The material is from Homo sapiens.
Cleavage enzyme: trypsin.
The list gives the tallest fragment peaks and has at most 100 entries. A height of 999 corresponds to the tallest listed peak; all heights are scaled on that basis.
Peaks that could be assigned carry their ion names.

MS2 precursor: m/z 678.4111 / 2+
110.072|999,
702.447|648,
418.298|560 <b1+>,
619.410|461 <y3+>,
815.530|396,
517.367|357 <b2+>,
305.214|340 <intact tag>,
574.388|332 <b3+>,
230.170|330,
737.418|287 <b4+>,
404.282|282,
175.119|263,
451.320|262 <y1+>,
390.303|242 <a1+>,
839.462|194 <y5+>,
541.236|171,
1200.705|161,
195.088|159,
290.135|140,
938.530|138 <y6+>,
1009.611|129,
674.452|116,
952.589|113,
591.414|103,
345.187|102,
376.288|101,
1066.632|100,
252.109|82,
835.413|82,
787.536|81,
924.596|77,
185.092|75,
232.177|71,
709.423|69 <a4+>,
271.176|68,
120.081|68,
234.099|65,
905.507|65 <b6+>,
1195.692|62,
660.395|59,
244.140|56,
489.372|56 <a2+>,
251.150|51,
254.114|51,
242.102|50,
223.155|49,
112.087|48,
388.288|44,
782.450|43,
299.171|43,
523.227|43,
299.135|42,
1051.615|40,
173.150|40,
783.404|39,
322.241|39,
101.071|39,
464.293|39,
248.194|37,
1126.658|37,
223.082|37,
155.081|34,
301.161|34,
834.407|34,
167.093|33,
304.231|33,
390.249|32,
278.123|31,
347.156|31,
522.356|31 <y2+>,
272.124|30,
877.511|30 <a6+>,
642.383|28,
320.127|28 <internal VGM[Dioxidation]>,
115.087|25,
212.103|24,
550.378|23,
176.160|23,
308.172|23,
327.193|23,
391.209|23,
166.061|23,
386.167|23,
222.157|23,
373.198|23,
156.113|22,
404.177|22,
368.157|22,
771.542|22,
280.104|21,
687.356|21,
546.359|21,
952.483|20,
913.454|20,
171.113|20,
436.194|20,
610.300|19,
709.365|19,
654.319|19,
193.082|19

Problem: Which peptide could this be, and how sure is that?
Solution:
1. [TMTpro]-LVGM[Dioxidation]PAK[TMTpro] (fairly confident, 90%)

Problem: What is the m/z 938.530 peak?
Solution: The ion observed at m/z 938.530 is y6+. It represents the last 6 residues (VGMPAK), charge 1+.

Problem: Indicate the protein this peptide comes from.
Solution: Stress-70 protein, mitochondrial (HSPA9, P38646), residues 100 to 106.